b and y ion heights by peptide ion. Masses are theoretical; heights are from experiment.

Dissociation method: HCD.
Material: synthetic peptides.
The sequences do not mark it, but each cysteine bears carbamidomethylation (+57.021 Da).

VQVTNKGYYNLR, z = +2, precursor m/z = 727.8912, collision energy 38
m=175.119 h=230 [y1]
m=228.134 h=999 [b2]
m=288.203 h=70 [y2]
m=327.203 h=90 [b3]
m=402.246 h=60 [y3]
m=428.250 h=20 [b4]
m=457.248 h=50 [y7^2]
m=514.270 h=20 [y8^2]
m=564.793 h=30 [y9^2]
m=565.309 h=160 [y4]
m=614.328 h=30 [y10^2]
m=727.410 h=40 [b7]
m=728.373 h=280 [y5]
m=785.394 h=819 [y6]
m=913.489 h=260 [y7]
m=1027.532 h=320 [y8]
m=1128.580 h=519 [y9]
m=1227.648 h=350 [y10]

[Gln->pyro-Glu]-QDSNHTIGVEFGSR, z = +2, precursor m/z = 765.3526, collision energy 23
m=175.119 h=50 [y1]
m=319.172 h=80 [y3]
m=466.241 h=200 [y4]
m=551.786 h=250 [y10^2]
m=565.200 h=390 [b5]
m=595.283 h=270 [y5]
m=608.807 h=30 [y11^2]
m=652.323 h=250 [y12^2]
m=666.248 h=460 [b6]
m=694.352 h=60 [y6]
m=751.373 h=999 [y7]
m=779.332 h=420 [b7]
m=836.353 h=70 [b8]
m=864.457 h=460 [y8]
m=935.422 h=180 [b9]
m=965.505 h=519 [y9]
m=1064.464 h=180 [b10]
m=1102.564 h=40 [y10]
m=1211.533 h=50 [b11]
m=1355.586 h=30 [b13]

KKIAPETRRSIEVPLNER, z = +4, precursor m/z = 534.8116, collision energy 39
m=129.102 h=999 [b2^2]
m=175.119 h=509 [y1]
m=223.143 h=20 [b6^3]
m=257.197 h=40 [b2]
m=304.162 h=40 [y2]
m=314.674 h=110 [y5^2]
m=364.208 h=20 [y6^2]
m=370.281 h=20 [b3]
m=418.204 h=80 [y3]
m=441.318 h=20 [b4]
m=470.612 h=20 [b12^3]
m=485.272 h=30 [y8^2]
m=490.611 h=280 [y12^3]
m=531.289 h=90 [y4]
m=565.976 h=200 [y14^3]
m=589.655 h=300 [y15^3]
m=606.838 h=30 [y10^2]
m=627.350 h=819 [y16^3]
m=628.341 h=400 [y5]
m=670.048 h=719 [y17^3]
m=705.415 h=30 [b12^2]
m=727.410 h=120 [y6]
m=735.413 h=20 [y12^2]
m=848.460 h=60 [y14^2]
m=856.452 h=30 [y7]
m=883.979 h=60 [y15^2]
m=940.521 h=10 [y16^2]
m=969.536 h=30 [y8]
m=1056.568 h=20 [y9]

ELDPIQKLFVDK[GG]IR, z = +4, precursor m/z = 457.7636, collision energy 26
m=175.119 h=40 [y1]
m=243.134 h=10 [b2]
m=265.674 h=20 [y3^2]
m=288.203 h=80 [y2]
m=323.188 h=40 [y4^2]
m=358.161 h=10 [b3]
m=372.722 h=60 [y5^2]
m=378.233 h=10 [y8^3]
m=446.256 h=70 [y6^2]
m=458.614 h=50 [y10^3]
m=490.965 h=999 [y11^3]
m=502.798 h=10 [y7^2]
m=529.307 h=290 [y12^3]
m=530.341 h=70 [y3]
m=566.846 h=50 [y8^2]
m=630.875 h=160 [y9^2]
m=645.368 h=250 [y4]
m=687.417 h=120 [y10^2]
m=735.943 h=20 [y11^2]
m=744.436 h=80 [y5]
m=891.505 h=50 [y6]
m=1004.589 h=20 [y7]